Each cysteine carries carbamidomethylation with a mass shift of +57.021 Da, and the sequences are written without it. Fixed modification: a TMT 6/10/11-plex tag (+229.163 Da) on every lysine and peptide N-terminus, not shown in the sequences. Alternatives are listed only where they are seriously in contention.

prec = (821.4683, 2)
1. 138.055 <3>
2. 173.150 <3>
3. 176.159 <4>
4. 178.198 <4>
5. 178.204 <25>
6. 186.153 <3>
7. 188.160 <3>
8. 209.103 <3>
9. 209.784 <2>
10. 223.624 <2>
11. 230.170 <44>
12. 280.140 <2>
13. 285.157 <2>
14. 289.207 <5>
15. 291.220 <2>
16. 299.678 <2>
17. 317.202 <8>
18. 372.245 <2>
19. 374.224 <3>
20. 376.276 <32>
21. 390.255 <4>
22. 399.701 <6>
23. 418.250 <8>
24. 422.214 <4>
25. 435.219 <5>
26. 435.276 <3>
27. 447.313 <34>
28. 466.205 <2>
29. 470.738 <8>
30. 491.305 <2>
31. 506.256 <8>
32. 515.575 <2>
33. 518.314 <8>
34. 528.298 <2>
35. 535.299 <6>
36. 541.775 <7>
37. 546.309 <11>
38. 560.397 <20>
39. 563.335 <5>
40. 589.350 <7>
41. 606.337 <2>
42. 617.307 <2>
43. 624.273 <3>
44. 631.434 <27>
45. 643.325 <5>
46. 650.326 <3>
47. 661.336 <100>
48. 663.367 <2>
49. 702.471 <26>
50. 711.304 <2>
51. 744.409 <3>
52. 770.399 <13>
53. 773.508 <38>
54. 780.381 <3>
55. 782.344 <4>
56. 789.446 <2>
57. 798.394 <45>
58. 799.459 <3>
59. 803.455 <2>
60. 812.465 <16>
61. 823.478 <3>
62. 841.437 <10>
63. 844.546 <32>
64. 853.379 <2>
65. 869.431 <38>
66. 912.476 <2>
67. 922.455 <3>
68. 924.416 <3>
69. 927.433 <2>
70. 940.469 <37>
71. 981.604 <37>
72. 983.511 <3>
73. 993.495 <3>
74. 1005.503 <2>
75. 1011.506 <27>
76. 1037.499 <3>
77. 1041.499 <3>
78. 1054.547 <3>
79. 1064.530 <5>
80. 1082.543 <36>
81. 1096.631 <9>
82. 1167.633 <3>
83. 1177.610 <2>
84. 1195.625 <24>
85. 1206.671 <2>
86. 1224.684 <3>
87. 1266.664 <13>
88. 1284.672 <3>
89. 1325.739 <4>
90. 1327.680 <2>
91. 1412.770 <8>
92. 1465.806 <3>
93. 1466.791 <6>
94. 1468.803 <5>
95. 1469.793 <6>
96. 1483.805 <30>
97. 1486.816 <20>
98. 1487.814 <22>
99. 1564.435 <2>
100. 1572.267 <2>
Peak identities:
mz,ion
376.276,y1+
447.313,y2+
560.397,y3+
631.434,y4+
702.471,y5+
773.508,y6+
844.546,y7+
981.604,y8+
491.305,y8++
1096.631,y9+
1224.684,y10+
1325.739,y11+
663.367,y11++
317.202,b1+
418.250,b2+
546.309,b3+
661.336,b4+
798.394,b5+
869.431,b6+
435.219,b6++
940.469,b7+
470.738,b7++
1011.506,b8+
506.256,b8++
1082.543,b9+
541.775,b9++
1195.625,b10+
1266.664,b11+
1206.671,y10-H2O+
528.298,b3-H2O+
643.325,b4-H2O+
780.381,b5-H2O+
922.455,b7-H2O+
993.495,b8-H2O+
1064.530,b9-H2O+
1177.610,b10-H2O+
289.207,a1+
390.255,a2+
518.314,a3+
770.399,a5+
841.437,a6+
912.476,a7+
983.511,a8+
1054.547,a9+
1167.633,a10+
812.465,precursor-H2O++
209.103,int(HA)
280.140,int(HAA)
285.157,int(AAAA)
230.170,intact tag
Likeliest peptide: STQDHAAAAIAK
Est. probability: 0.99
Modifications: only the fixed ones; Monoisotopic mass: 1640.9252 Da; Mass error: -1.9 ppm; Matched intensity: 76%; Cleavages seen: 11 of 11; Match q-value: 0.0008; Measured neutral mass: 1640.922 Da

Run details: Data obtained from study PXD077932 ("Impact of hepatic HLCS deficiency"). The sample comes from Mus musculus. Conditions of this sample: run type: fraction series; material: liver; genotype: Hlcs floxed; time: 24 h fasted; tmt mix: eGFP-injected control and iCre-injected Hlcs liver knockout; fraction: 14. Enzymatic digestion was performed using trypsin. Which instrument and fragmentation? Orbitrap Fusion Lumos and HCD.